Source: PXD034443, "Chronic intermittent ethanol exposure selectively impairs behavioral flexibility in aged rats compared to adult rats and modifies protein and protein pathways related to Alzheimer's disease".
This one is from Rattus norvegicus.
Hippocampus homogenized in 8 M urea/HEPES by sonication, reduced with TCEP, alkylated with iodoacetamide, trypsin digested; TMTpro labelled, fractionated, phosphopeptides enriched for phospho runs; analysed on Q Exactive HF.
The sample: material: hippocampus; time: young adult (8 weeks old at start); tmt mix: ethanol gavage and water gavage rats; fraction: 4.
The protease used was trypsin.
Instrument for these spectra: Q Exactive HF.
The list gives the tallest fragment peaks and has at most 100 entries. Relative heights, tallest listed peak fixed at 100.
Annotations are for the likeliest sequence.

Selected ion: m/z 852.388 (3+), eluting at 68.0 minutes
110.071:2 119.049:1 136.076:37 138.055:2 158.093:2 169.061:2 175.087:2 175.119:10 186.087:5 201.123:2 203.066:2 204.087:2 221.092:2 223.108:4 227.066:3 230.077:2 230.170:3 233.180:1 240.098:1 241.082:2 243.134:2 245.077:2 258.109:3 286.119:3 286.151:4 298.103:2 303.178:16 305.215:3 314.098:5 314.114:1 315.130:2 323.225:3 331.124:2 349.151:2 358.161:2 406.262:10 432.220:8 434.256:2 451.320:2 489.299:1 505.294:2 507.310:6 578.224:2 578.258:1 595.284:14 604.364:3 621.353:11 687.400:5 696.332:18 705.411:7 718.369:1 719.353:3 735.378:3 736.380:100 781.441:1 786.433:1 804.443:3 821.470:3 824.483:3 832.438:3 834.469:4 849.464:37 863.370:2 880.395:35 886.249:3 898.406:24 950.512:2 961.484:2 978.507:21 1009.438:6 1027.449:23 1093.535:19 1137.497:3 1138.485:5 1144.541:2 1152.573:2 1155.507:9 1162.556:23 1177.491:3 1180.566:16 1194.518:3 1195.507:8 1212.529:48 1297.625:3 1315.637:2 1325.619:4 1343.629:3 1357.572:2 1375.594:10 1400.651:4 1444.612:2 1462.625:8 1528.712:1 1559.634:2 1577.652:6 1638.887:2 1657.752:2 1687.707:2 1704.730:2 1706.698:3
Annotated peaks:
175.119 y1
303.178 y2
432.220 y3
595.284 y4
696.332 y5
898.406 y6
1027.449 y7
1155.507 y8
578.258 y8++
1212.529 y9
1375.594 y10
1462.625 y11
1577.652 y12
1706.698 y13
406.262 b1
507.310 b2
621.353 b3
736.380 b4
849.464 b5
978.507 b6
1093.535 b7
1180.566 b8
1343.629 b9
1400.651 b10
1528.712 b11
1657.752 b12
158.093 y1-NH3
286.151 y2-NH3
880.395 y6-H2O
1009.438 y7-H2O
1137.497 y8-H2O
1138.485 y8-NH3
1194.518 y9-H2O
1195.507 y9-NH3
1357.572 y10-H2O
1444.612 y11-H2O
1559.634 y12-H2O
489.299 b2-H2O
718.369 b4-H2O
719.353 b4-NH3
832.438 b5-NH3
961.484 b6-NH3
1162.556 b8-H2O
1325.619 b9-H2O
821.470 a5
950.512 a6
1152.573 a8
1315.637 a9
186.087 int. GQ
203.066 int. DS
221.092 int. YG
227.066 int. ED-H2O
230.077 int. ND
240.098 int. QE-H2O
243.134 int. LE
245.077 int. ED
258.109 int. QE
315.130 int. GQE
331.124 int. TND
349.151 int. YGQ
358.161 int. DLE
136.076 immonium Y
305.215 cleaved tag
Candidate peptides:
1. [+304.2071]-TTNDLEDSYGQEW[+15.9949]TYEQR	good, 90%
Mods: a TMTpro tag on the N-terminus and oxidation on W13 | Molecular formula: C103[13C]7H160N26[15N]2O42 | Matched intensity: 87% | Cleavages seen: 17 of 17 | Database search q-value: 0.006 | Precursor neutral mass: 2554.142 Da